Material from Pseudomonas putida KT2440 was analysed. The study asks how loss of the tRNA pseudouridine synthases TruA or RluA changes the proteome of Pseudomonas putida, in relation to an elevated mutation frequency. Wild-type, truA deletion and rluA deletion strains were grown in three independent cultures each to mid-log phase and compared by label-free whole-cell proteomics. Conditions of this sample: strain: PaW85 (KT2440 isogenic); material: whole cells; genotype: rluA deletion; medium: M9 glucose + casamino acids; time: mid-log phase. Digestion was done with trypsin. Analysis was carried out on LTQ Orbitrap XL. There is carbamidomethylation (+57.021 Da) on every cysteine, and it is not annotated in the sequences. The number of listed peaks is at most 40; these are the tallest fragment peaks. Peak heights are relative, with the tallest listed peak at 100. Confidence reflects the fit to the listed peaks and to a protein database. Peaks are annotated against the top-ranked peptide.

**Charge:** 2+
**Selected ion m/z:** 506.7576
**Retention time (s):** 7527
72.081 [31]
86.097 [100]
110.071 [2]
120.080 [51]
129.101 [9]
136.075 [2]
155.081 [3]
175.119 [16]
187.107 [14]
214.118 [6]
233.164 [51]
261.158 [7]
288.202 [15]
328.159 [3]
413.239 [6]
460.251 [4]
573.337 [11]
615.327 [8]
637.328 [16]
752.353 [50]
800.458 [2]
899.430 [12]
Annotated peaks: 175.12 y(1) +R, 288.20 y(2) +I, 637.33 y(5) +EGY, 752.35 y(6) +D, 899.43 y(7) +F, 261.16 b(2) +LF, 233.16 a(2), 86.10 L/I immonium, 120.08 F immonium, 136.08 Y immonium
Peptide candidates:
  LFDEGYIR - leaning
  FLDAYDLR - doubtful